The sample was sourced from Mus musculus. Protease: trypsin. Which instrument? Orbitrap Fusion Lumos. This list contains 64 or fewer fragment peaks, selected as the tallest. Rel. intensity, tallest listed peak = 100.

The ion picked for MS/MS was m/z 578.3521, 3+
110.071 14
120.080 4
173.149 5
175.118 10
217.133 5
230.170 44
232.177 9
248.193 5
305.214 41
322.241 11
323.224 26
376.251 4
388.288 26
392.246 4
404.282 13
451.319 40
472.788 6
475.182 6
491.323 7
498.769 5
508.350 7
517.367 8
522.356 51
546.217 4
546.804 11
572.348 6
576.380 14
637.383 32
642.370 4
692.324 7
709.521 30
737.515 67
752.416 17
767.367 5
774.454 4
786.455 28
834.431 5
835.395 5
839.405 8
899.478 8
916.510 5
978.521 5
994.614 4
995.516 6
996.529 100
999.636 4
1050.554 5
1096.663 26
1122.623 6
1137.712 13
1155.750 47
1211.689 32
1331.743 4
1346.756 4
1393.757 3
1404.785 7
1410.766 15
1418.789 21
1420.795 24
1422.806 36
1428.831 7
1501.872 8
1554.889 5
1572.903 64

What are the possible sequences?
[+304.2071]-K[+304.2071]PFDDAK[+304.2071] (confidence 0.99)

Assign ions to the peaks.
imm(F) = 120.080, intact tag = 305.214, y(1) = 451.319, int. PFDD = 475.182, b(3)²⁺ = 491.323, y(6)²⁺ = 498.769, y(2) = 522.356, int. PFDDA = 546.217, prec-H2O³⁺ = 572.348, y(3) = 637.383, a(1) = 709.521, b(1) = 737.515, y(4) = 752.416, y(5) = 899.478, y(6)-H2O = 978.521, y(6) = 996.529, b(4) = 1096.663, b(5) = 1211.689

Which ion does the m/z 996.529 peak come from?
You are looking at y(6) at m/z 996.529, which corresponds to the last 6 residues (PFDDAK), charge 1+.

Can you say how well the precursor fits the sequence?
Referenced to the computed m/z of 578.3520, the error is +0.2 ppm.

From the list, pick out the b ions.
b1, b3, b4 and b5.

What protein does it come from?
Glutathione S-transferase A3 (Gsta3, P30115), residues 205 to 211.